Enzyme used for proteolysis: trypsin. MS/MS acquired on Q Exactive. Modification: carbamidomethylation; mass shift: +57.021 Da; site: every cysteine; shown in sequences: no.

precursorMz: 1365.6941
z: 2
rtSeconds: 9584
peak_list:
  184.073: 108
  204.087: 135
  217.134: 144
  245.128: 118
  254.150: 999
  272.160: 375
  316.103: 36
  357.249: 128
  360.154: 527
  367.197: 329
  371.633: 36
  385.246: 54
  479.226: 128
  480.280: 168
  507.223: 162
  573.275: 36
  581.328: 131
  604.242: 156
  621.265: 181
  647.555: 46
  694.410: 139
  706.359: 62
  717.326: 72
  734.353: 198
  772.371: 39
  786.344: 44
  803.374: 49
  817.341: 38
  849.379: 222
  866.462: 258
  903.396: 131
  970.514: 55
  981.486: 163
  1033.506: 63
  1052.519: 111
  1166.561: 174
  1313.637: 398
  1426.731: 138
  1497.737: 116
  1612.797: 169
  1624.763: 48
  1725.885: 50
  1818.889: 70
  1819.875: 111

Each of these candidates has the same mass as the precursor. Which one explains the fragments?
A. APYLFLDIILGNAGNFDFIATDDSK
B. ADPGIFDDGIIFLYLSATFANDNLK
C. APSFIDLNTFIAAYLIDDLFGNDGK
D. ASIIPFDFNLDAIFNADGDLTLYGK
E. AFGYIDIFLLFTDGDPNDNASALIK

D.

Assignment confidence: 90%
Fragment assignments: 217.134: internal PF-CO, 245.128: internal PF, 254.150: b3-H2O, 272.160: b3, 357.249: a4, 360.154: internal PFD, 367.197: y3, 385.246: b4, 480.280: y4, 507.223: internal PFDF, 581.328: y5, 621.265: internal PFDFN, 694.410: y6, 734.353: internal PFDFNL, 866.462: y8, 981.486: y9, 1052.519: y10, 1166.561: y11, 1313.637: y12, 1426.731: y13, 1497.737: y14, 1612.797: y15, 1725.885: y16